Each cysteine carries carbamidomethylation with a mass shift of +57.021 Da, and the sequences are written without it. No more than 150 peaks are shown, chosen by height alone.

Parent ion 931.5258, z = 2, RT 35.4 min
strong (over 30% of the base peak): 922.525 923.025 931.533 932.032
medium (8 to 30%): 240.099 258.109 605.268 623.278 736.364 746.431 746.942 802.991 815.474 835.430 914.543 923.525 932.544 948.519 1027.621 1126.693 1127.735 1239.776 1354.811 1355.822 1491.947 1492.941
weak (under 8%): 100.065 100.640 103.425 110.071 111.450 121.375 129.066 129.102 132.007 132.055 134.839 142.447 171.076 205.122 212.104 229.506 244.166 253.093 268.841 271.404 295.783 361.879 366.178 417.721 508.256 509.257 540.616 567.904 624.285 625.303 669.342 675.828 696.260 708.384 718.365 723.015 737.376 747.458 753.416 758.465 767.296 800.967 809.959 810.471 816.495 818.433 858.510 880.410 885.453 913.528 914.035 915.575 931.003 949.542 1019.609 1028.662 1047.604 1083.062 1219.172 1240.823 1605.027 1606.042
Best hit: (ac)-SQIHDIVLVGGSTRIPK (very strong)
Modifications: acetylation on the N-terminus | Mass error: -2.7 ppm | Share of listed intensity explained: 75% | Precursor neutral mass: 1861.037 Da | Stretches of unproven order: S1-Q2, G11-R14, P16-K17
Labelled peaks: 244.166 y2, 758.465 y7, 815.474 y8, 914.543 y9, 1027.621 y10, 1126.693 y11, 1239.776 y12, 1354.811 y13, 746.431 y14++, 802.991 y15++, 258.109 b2, 508.256 b4, 623.278 b5, 736.364 b6, 835.430 b7, 948.519 b8, 1047.604 b9, 753.416 b14++, 809.959 b15++, 129.102 y1-H2O, 858.510 y16-NH3++, 240.099 b2-H2O, 605.268 b5-H2O, 718.365 b6-H2O, 922.525 prec-H2O++, 931.533 prec++, 253.093 internal HD, 366.178 internal IHD, 110.071 H immonium, 509.257 b4 isotope, 624.285 b5 isotope, 923.025 prec-H2O++ isotope, 923.525 prec-H2O++ 2nd isotope, 932.032 prec++ isotope, 1355.822 y13 isotope

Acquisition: Origin (species): Homo sapiens. The proteins had been digested by trypsin. Fragment ions were generated by HCD.